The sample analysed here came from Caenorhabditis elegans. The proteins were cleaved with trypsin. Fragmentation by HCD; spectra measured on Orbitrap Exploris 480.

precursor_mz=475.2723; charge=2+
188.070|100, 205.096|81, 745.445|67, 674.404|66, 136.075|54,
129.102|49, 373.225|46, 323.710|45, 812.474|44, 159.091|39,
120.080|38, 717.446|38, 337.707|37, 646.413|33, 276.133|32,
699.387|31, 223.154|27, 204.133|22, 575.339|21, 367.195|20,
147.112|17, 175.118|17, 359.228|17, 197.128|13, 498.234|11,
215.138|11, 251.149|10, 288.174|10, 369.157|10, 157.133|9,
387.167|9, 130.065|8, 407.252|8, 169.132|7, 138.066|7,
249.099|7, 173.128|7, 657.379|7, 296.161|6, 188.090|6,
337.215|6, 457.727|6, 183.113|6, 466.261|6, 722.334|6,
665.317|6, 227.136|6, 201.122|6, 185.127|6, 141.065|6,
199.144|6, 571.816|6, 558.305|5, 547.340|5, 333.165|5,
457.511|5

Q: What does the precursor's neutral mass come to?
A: The m/z less the proton mass (1.00728), all multiplied by 2, is 948.530 Da.

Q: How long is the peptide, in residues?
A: The peptide is 8 residues long.

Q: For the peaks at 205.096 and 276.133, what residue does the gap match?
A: Subtraction gives 71.037, which matches the residue mass of alanine (A) (71.037).

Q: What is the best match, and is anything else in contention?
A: HIRPAVAW (secure, 99%)

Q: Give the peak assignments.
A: {"imm(W)": 159.091, "y1": 205.096, "a2": 223.154, "b2": 251.149, "y2": 276.133, "b5²⁺": 288.174, "b6²⁺": 337.707, "b7²⁺": 373.225, "b3": 407.252, "precursor-H2O²⁺": 466.261, "a5": 547.340, "b5": 575.339, "a6": 646.413, "b6-NH3": 657.379, "b6": 674.404, "y6": 699.387, "a7": 717.446, "b7": 745.445, "y7": 812.474}

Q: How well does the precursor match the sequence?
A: m/z (calc) = 475.2720; error = +0.7 ppm.

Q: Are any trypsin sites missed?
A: It has none.